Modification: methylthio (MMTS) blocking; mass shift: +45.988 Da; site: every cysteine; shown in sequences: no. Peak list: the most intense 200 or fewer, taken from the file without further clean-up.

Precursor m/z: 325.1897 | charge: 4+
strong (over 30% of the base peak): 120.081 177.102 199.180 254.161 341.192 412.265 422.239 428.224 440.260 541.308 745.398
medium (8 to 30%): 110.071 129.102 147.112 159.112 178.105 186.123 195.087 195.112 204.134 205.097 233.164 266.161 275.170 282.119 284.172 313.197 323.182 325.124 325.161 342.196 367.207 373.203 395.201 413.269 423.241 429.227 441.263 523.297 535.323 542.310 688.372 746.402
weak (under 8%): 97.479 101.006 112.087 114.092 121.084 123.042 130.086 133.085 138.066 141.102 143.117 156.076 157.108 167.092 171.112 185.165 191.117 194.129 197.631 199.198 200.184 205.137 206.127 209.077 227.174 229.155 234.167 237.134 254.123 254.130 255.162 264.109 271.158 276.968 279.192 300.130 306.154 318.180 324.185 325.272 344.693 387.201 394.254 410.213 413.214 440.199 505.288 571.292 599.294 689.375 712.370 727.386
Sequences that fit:
#1 RPSVIGFLSGHK - 99%
Modifications: none
Theoretical neutral mass: 1296.7303 Da
Cleavages seen: 9 of 11
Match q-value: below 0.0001
Source protein: Protein ECM21 (ECM21, P38167)
Residues: 773-784
Protein's organism: Saccharomyces cerevisiae
Observed mass: 1296.730 Da
Marked peaks:
110.071 → H immonium
112.087 → R-NH3 immonium
120.081 → F immonium
121.084 → F immonium 13C
129.102 → y1-H2O+
130.086 → y1-NH3+
143.117 → int. IG-CO
147.112 → y1+
167.092 → int. GH-CO
171.112 → int. IG
177.102 → int. GF-CO
178.105 → int. GF-CO 13C
195.087 → int. GH
205.097 → int. GF
237.134 → b2-NH3+
254.161 → b2+
255.162 → b2+ 13C
264.109 → int. SGH-H2O
266.161 → y2-H2O+
271.158 → y5++
282.119 → int. SGH
284.172 → y2+
313.197 → a3+
318.180 → int. IGF
323.182 → b3-H2O+
324.185 → b3-H2O+ 13C
341.192 → b3+
342.196 → b3+ 13C
344.693 → y6++
373.203 → y7++
395.201 → int. LSGH
410.213 → y4-H2O+
412.265 → a4+
413.269 → a4+ 13C
428.224 → y4+
429.227 → y4+ 13C
440.260 → b4+
441.263 → b4+ 13C
523.297 → y5-H2O+
541.308 → y5+
542.310 → y5+ 13C
688.372 → y6+
689.375 → y6+ 13C
727.386 → y7-H2O+
745.398 → y7+
746.402 → y7+ 13C

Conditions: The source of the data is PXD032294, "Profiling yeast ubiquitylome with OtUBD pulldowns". Taxon: Saccharomyces cerevisiae. Experimental condition: material: whole cell lysate, affinity pulldown eluate; medium: YPD; time: mid-exponential phase. Proteins were digested with trypsin. Recorded on Q Exactive.